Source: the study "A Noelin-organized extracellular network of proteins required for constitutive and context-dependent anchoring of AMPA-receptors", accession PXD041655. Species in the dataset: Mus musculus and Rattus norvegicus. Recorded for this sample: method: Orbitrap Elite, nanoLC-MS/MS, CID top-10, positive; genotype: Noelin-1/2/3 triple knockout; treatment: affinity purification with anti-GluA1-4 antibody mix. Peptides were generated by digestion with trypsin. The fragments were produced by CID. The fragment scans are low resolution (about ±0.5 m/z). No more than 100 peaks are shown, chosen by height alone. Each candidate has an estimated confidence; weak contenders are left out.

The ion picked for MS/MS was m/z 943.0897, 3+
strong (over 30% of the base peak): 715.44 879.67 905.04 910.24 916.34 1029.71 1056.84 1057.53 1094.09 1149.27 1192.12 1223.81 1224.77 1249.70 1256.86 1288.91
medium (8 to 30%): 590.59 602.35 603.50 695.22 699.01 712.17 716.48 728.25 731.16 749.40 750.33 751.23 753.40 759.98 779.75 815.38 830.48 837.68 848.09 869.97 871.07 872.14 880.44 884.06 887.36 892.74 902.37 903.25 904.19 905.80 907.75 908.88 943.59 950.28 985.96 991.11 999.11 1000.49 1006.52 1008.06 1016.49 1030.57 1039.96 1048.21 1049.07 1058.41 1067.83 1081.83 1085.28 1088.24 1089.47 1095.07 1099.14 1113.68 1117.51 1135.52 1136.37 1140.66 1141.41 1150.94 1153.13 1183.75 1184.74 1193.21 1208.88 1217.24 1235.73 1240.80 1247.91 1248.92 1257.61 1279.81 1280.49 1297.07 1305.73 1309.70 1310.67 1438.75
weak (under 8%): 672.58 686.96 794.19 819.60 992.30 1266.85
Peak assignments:
m/z 602.35: y6
m/z 715.44: y7 +L
m/z 830.48: y8 +D
m/z 1089.47: y10 +C[+57.0215]V
m/z 1309.70: y12 +GY
m/z 1438.75: y13 +E
m/z 879.67: y15++ +RY
m/z 1029.71: y18++ +GNE
m/z 686.96: y18+++
m/z 1094.09: y19++ +E
m/z 1223.81: y21++ +M[+15.9949]L
m/z 1288.91: y22++ +E
m/z 905.04: y23+++ +H
m/z 759.98: b12++
m/z 869.97: b14++ +GY
m/z 1056.84: b17++ +C[+57.0215]VD
m/z 1113.68: b18++ +L
m/z 1149.27: b19++ +A
m/z 1248.92: b21++ +AE
m/z 1305.73: b22++ +I
m/z 716.48: y7 M+1
m/z 1310.67: y12 M+1
Candidate: NHEM[+15.9949]LEGNERYEGYC[+57.0215]VDLAAEIAK
ID confidence: almost certain
Also possible: none
Error: -4.1 ppm
Bonds covered: 15 of 23
Neutral mass: 2826.247 Da
Order taken from the database: M4-L5, G7-E9, R10-Y11, G13-Y14, C15-V16, A20-E21, A23-K24